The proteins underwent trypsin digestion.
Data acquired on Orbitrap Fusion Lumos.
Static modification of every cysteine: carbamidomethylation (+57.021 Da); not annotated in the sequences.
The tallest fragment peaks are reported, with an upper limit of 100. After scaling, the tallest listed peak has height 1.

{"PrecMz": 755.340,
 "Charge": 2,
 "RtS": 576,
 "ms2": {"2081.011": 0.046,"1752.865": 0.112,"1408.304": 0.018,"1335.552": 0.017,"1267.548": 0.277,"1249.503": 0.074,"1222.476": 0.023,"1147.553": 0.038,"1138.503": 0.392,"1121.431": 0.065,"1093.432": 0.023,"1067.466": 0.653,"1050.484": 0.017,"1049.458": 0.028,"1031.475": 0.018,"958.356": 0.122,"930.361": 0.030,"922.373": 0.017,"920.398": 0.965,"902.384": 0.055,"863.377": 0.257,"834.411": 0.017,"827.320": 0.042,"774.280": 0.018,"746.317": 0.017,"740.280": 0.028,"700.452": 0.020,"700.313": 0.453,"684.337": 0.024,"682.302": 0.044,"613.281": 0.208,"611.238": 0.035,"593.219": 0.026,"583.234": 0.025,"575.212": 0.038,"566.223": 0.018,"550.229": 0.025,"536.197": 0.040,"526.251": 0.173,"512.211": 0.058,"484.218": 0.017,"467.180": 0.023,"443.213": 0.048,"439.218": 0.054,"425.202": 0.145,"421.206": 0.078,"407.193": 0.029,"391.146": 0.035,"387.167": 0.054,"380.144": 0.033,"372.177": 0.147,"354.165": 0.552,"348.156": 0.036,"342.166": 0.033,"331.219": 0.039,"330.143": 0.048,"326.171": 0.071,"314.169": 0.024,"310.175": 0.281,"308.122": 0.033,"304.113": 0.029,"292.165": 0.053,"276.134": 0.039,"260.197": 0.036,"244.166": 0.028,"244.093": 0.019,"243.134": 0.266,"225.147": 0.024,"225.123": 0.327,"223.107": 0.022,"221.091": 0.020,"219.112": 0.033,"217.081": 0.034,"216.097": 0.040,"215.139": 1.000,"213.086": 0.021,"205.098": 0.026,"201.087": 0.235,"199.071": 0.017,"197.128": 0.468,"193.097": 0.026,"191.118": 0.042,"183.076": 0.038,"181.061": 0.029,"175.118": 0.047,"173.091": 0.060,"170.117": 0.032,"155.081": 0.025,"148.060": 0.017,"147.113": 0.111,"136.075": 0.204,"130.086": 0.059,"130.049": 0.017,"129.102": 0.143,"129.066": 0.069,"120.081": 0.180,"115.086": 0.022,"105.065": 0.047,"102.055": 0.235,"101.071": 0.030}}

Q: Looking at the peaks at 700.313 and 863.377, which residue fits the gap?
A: The residue mass of tyrosine (Y) is 163.063, which matches the gap of 163.064.

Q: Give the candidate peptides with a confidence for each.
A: EIEAFGYSSSEYK
ID confidence: very high, 99%

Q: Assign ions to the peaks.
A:
147.113	y1
310.175	y2
439.218	y3
526.251	y4
613.281	y5
700.313	y6
863.377	y7
920.398	y8
1067.466	y9
1138.503	y10
1267.548	y11
243.134	b2
372.177	b3
443.213	b4
129.102	y1-H2O
130.086	y1-NH3
292.165	y2-H2O
421.206	y3-H2O
682.302	y6-H2O
902.384	y8-H2O
1049.458	y9-H2O
225.123	b2-H2O
354.165	b3-H2O
425.202	b4-H2O
102.055	a1
215.139	a2
173.091	internal EA-CO
183.076	internal EA-H2O
191.118	internal AF-CO
193.097	internal GY-CO
199.071	internal SE-H2O
201.087	internal EA
205.098	internal FG
217.081	internal SE
219.112	internal AF
221.091	internal GY
276.134	internal AFG
304.113	internal SSE
308.122	internal GYS
314.169	internal IEA
330.143	internal EAF-H2O
348.156	internal EAF
380.144	internal SEY
391.146	internal SSSE
120.081	immonium F
136.075	immonium Y

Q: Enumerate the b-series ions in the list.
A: b2, b3 and b4.

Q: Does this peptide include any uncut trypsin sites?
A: There are none.

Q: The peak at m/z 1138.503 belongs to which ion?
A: m/z 1138.503 represents y10, namely the last 10 residues (AFGYSSSEYK), charge 1+.